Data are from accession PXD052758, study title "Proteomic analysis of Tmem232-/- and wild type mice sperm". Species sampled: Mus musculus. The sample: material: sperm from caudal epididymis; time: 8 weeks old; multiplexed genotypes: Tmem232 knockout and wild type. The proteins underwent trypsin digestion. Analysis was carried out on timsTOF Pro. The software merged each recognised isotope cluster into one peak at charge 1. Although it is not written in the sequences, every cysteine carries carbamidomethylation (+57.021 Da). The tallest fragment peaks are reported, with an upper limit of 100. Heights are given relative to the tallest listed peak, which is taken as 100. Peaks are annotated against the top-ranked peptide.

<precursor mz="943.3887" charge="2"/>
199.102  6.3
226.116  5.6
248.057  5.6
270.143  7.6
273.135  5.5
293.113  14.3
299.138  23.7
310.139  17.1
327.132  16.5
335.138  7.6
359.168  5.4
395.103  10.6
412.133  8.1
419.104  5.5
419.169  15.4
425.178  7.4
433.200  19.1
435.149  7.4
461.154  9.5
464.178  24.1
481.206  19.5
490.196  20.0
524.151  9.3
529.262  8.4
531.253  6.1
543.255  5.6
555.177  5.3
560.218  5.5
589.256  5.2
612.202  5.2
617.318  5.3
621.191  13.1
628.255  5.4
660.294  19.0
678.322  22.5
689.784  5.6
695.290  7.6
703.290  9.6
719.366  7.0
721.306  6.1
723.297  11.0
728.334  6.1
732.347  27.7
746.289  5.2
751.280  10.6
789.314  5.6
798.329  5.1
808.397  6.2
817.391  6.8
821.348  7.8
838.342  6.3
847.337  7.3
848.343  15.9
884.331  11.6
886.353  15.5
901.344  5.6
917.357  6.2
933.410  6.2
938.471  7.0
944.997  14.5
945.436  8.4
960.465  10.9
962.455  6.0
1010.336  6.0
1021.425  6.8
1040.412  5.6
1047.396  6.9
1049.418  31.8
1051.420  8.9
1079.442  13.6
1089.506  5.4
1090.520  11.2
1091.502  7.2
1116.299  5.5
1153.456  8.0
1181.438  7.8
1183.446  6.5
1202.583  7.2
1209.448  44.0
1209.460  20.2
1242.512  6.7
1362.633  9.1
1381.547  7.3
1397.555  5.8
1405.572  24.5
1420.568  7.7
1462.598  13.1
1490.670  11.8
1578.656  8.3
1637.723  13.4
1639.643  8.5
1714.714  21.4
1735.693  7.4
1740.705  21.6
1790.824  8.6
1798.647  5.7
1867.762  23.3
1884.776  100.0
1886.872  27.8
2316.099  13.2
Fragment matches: [(310.139, "y2"), (481.206, "y4"), (327.132, "b2"), (490.196, "b3"), (589.256, "b4"), (886.353, "b6"), (1049.418, "b7"), (1209.448, "b8"), (1405.572, "b10"), (703.290, "b10^2"), (1462.598, "b11"), (293.113, "y2-NH3"), (464.178, "y4-NH3"), (660.294, "y6-NH3"), (299.138, "a2"), (1021.425, "a7"), (531.253, "internal-PVGNY"), (621.191, "internal-CHYC")]
Suggested sequence: YYYVCHYCPVGNYQ - confident, 99%
Modifications: only the fixed ones
Molecular formula: C87H112N20O24S2
Bonds covered: 9 of 13
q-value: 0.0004
Source protein: Cysteine-rich secretory protein 1 (Crisp1, Q03401)
Protein positions: 164-177
Taxon: Mus musculus
Stretches of unproven order: C5-H6, P9-V10, Y13-Q14